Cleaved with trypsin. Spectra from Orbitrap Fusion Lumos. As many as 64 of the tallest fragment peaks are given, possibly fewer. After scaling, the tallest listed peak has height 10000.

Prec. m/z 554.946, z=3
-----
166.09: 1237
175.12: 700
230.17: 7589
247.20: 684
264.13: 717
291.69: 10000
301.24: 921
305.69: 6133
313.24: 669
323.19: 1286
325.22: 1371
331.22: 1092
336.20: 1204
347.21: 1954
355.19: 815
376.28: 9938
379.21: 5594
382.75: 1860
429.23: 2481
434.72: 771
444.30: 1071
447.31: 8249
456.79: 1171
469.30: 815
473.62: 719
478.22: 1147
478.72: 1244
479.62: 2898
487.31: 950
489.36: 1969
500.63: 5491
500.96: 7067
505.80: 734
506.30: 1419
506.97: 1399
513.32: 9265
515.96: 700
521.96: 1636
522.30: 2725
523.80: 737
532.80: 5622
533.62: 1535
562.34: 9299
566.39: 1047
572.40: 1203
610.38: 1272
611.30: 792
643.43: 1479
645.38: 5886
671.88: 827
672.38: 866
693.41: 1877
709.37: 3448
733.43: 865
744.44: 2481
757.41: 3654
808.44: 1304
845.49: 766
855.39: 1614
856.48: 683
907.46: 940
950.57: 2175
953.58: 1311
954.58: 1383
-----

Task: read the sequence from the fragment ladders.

The precursor, m/z 554.946 with charge state 3+, has neutral mass 1661.816 Da.

y series, read from the C-terminus, beginning at water plus a proton (19.018):
y1 376.28: +357.26 = K(+229.16)
y2 447.31: +71.03 = A
y3 562.34: +115.03 = D
y4 709.37: +147.03 = M(+15.99)
y5 808.44: +99.07 = V
Delta mass, final y ion to intact peptide (MH+): 854.38 = a stretch of undetermined residues

b ions read from the N-terminal end; the starting point is a proton (1.007):
b1 331.22: +330.21 = T with the terminal +229.16
b2 444.30: +113.08 = L/I
b3 611.30: +167.00 = S(+79.97)
b5 855.39: +244.09 = possibly M(+15.99) + P

What the steps support is (tmt)-TLS(ph)[gap 244.09]VM(ox)DAK(tmt); they leave the rest open. L = Leu or Ile.

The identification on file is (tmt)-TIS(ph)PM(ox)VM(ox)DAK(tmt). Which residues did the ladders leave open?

244.09: PM(ox), 244.088 by calculation
Whole peptide: calculated 1661.818 Da, measured 1661.816.

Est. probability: 99%
Fragment assignments: 230.17 is cleaved tag; 323.19 is y(4)-CH4SO 2+; 331.22 is b(1); 355.19 is y(4) 2+; 376.28 is y(1); 444.30 is b(2); 447.31 is y(2); 513.32 is b(3)-H3PO4; 562.34 is y(3); 610.38 is b(4)-H3PO4; 611.30 is b(3); 645.38 is y(4)-CH4SO; 709.37 is y(4); 744.44 is y(5)-CH4SO; 757.41 is b(5)-H3PO4; 808.44 is y(5); 855.39 is b(5); 856.48 is b(6)-H3PO4